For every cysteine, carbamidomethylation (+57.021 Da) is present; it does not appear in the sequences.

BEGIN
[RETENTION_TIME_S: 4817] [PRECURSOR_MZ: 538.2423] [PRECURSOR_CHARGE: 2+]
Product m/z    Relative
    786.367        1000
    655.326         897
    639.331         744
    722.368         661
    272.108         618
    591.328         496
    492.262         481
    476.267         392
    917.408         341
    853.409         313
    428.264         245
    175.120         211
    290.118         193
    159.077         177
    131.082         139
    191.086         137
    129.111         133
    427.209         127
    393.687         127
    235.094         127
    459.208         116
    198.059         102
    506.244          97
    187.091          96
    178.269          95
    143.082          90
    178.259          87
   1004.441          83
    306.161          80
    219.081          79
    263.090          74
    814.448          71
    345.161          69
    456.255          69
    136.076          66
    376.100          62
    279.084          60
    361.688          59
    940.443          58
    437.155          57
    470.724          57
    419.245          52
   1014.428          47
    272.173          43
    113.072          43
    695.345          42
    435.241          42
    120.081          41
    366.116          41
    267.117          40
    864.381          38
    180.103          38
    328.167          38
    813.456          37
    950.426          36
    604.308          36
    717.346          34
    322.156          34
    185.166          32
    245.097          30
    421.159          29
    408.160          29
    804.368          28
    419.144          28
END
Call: ASMM(ox)YGLMR [0.80] / ASMMYGLM(ox)R [0.20]
Precursor neutral mass: 1074.470 Da
Identified fragments (best match): 131.082 (a2), 136.076 (imm(Y)), 159.077 (b2), 175.120 (y1), 191.086 (internal SM-CO), 219.081 (internal SM), 272.108 (b3-H2O), 279.084 (internal MM(ox)), 290.118 (b3), 306.161 (y2), 361.688 (y6-CH4SO++), 366.116 (internal SMM(ox)), 393.687 (y6++), 419.144 (b4-H2O), 419.245 (y3), 427.209 (y7-CH4SO++), 437.155 (b4), 459.208 (y7++), 476.267 (y4), 506.244 (precursor-CH4SO++), 639.331 (y5), 722.368 (y6-CH4SO), 786.367 (y6), 853.409 (y7-CH4SO), 917.408 (y7), 940.443 (y8-CH4SO), 1004.441 (y8)

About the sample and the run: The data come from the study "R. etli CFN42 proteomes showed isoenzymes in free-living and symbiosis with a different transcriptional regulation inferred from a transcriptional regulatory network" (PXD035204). Sample origin: Rhizobium etli CFN 42. Cells lysed in urea/CHAPS, reduced, alkylated with IAA, ethanol-precipitated, lysines chemically acetylated, trypsin-digested, SDC removed; nano-LC-MS/MS on Orbitrap, MaxQuant label-free identification. Sample details: strain: CFN42; material: bacteroids from root nodules; setting: symbiosis with Phaseolus vulgaris; time: 18 days post-inoculation. Digest: trypsin. Run on LTQ, fragmented with HCD.